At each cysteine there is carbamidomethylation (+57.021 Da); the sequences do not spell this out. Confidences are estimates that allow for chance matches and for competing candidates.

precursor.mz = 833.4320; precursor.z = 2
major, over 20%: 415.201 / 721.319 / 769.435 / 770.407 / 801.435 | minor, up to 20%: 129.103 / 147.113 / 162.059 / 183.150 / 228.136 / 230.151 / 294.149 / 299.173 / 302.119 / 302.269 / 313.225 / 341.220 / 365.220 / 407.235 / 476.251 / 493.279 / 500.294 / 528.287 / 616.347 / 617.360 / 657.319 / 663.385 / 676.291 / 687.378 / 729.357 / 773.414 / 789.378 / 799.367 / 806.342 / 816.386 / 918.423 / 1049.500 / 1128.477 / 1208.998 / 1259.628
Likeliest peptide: RVTITSDEM(ox)PILM(ox)K [0.90]
Chemical formula: C70H124N18O24S2; Calculated mass: 1664.8477 Da; Error: +1.0 ppm; Explained intensity: 27%; Backbone bonds with an ion: 5 of 13; Organism: Ectocarpus siliculosus; Order taken from the database: R1-D7, E8-M9, P10-I11
Peak labels: 129.103 = y1-18 | 147.113 = y1 | 230.151 = y2-64 | 294.149 = y2 | 407.235 = y3 | 617.360 = y5 | 773.414 = b7 | 801.435 = precursor-64^2+ | 1049.500 = b9 | 1259.628 = b11

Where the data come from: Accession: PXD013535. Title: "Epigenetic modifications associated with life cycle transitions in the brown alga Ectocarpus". Sample species: Ectocarpus siliculosus. Sample details: strain: Ec32; material: histones from isolated nuclei; extract: acid-extracted histones, SDS-PAGE gel band, protease digest. Digest: trypsin. The measurements used Q Exactive HF-X as the mass spectrometer and HCD for fragmentation.